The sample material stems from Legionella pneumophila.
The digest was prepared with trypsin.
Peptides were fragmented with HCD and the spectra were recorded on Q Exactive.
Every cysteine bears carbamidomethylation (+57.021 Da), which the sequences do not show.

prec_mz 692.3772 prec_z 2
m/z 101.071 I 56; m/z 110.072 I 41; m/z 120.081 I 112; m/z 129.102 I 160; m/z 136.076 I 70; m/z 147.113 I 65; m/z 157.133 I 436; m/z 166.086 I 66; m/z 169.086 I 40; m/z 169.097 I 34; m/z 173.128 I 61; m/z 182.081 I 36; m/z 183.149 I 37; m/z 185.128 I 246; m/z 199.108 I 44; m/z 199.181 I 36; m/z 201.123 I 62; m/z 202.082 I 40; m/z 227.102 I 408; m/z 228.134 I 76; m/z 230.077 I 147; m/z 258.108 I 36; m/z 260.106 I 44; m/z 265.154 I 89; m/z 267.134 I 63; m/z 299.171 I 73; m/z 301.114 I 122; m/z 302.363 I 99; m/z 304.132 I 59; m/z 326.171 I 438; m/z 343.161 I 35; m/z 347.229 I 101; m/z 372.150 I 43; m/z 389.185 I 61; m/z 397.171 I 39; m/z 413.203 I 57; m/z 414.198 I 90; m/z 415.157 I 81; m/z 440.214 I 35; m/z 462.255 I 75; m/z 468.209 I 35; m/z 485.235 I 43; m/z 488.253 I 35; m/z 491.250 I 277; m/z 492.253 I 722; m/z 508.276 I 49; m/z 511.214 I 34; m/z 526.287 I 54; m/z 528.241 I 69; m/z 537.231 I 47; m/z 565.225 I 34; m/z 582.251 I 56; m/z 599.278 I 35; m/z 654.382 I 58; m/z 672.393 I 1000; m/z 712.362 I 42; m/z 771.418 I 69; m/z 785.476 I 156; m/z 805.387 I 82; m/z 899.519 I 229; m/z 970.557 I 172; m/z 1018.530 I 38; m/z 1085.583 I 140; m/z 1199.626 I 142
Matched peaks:
- y6, 672.393
- PLD internal, 326.171
- a2, 157.133
- b2, 185.128
- y8, 899.519
- y9, 970.557
- y1-18, 129.102
- y7, 785.476
- ND internal, 230.077
- y11, 1199.626
- y10, 1085.583
- NDA internal, 301.114
- y3, 347.229
- b4, 414.198
- NDAN internal, 415.157
- LN internal, 228.134
- y4, 462.255
- b3, 299.171
- y1, 147.113
- SL internal, 201.123
- SL-28 internal, 173.128
- y6-18, 654.382
- PLDS internal, 413.203
- b6-17, 582.251
- PLDSL internal, 526.287
- b5, 485.235
- b7, 712.362
- ND-28 internal, 202.082
- b4-17, 397.171
- b5-17, 468.209
- LND internal, 343.161
- b6, 599.278
Peptide candidates: {"ALNDANIPLDSLK": "99%"}
Formula: C60H102N16O21
Bonds covered: 9 of 12
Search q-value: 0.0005
Measured neutral mass: 1382.740 Da